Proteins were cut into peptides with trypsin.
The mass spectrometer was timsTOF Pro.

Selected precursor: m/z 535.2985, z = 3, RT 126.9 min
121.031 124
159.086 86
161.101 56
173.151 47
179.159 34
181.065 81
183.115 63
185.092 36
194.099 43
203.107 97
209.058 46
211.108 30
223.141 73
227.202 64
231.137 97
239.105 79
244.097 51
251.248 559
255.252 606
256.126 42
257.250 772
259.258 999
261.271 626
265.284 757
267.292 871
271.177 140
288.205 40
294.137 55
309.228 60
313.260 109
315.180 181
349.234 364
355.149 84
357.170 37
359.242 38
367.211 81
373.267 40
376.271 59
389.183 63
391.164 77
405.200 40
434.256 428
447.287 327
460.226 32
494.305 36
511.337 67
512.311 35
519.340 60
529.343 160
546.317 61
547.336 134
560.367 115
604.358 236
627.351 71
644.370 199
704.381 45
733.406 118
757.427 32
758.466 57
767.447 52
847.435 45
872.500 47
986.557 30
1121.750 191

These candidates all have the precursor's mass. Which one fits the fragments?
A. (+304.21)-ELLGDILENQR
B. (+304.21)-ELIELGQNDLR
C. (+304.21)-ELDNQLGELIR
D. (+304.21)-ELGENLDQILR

Option D: (+304.21)-ELGENLDQILR.

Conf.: 90%
Peaks accounted for: 271.177: y2-NH3, 288.205: y2, 434.256: b1, 512.311: y4-NH3, 519.340: a2, 529.343: y4, 547.336: b2, 604.358: b3, 627.351: y5-NH3, 644.370: y5, 733.406: b4, 847.435: b5